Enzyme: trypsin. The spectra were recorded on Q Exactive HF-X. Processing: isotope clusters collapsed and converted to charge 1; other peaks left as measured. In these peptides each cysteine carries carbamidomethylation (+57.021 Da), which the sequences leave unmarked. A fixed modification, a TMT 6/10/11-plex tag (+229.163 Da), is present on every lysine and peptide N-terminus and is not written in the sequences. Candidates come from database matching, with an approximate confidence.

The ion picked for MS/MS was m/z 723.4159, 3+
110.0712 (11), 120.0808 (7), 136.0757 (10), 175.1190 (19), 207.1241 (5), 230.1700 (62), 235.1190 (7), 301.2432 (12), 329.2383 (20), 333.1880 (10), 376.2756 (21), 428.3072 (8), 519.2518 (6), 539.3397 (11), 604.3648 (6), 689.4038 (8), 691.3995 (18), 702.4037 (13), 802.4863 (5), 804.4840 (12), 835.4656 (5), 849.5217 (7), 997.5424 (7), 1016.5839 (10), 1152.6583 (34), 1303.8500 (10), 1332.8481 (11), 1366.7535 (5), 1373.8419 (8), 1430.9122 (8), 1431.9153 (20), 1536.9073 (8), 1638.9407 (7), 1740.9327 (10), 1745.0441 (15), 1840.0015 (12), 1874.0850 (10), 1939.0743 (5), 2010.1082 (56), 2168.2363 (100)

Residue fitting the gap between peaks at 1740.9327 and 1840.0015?
Taking the difference yields 99.0688, in agreement with valine (V), residue mass 99.0684.

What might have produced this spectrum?
VVSSSIVDKYIGESAR
Assignment confidence: 99%
Other possibilities: none found

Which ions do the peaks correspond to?
mz,ion
175.1190,y1 +R
333.1880,y3 +SA
519.2518,y5 +GE
1152.6583,y8 +KYI
1366.7535,y10 +VD
1740.9327,y14
1840.0015,y15 +V
329.2383,b1 +V
428.3072,b2 +V
689.4038,b5 +SSS
802.4863,b6 +I
1016.5839,b8 +VD
1373.8419,b9 +K
1536.9073,b10 +Y
301.2432,a1
2168.2363,precursor
136.0757,imm. Y
230.1700,cleaved tag

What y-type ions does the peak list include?
y1, y3, y5, y8, y10, y14 and y15.